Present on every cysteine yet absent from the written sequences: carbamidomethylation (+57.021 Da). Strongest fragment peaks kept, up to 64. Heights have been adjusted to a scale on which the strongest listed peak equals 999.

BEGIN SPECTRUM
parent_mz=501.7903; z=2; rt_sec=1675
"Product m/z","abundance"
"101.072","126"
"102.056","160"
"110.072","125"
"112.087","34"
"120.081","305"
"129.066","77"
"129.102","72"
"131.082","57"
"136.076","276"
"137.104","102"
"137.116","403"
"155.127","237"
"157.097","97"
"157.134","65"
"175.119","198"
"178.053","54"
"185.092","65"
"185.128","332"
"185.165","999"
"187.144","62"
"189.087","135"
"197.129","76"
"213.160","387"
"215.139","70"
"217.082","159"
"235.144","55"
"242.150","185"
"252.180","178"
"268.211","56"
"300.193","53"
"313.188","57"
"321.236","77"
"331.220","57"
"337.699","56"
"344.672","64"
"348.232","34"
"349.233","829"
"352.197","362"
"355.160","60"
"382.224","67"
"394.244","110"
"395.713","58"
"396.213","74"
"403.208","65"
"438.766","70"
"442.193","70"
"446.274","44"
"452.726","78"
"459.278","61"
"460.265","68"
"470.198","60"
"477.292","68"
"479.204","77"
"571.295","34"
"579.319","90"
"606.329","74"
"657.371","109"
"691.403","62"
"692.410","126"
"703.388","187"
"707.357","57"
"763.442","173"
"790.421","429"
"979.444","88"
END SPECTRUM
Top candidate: LVSPEQPPK[Label:13C(6)15N(2)], 99%
Chemical formula: C39[13C]6H75N9[15N]2O14
Calculated mass: 1001.5637 Da
Precursor mass error: +2.3 ppm
Backbone bonds with an ion: 7 of 8
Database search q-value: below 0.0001
Source protein: Band 4.1-like protein 2 (EPB41L2, O43491)
Position in protein: 497-505
Order not shown by the fragments: L1-V2
Assigned peaks:
155.127	y1
252.180	y2
349.233	y3
477.292	y4
606.329	y5
703.388	y6
352.197	y6^2+
790.421	y7
395.713	y7^2+
213.160	b2
300.193	b3
137.116	y1-H2O
331.220	y3-H2O
459.278	y4-H2O
460.265	y4-NH3
185.165	a2
157.097	internal SP-CO
185.092	internal SP
355.160	internal PEQ
442.193	internal SPEQ
101.072	imm(Q)
102.056	imm(E)

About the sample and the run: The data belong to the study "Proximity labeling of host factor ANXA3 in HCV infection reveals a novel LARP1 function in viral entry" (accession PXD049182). The sample: organism: Homo sapiens; hepatitis C virus; strain: Huh7.5; material: cell lysate streptavidin pull-down; extract: biotinylated proteins, streptavidin enrichment, in-gel trypsin digest. The proteins had been digested by trypsin. The mass spectrometer used was Q Exactive, with HCD as the fragmentation method.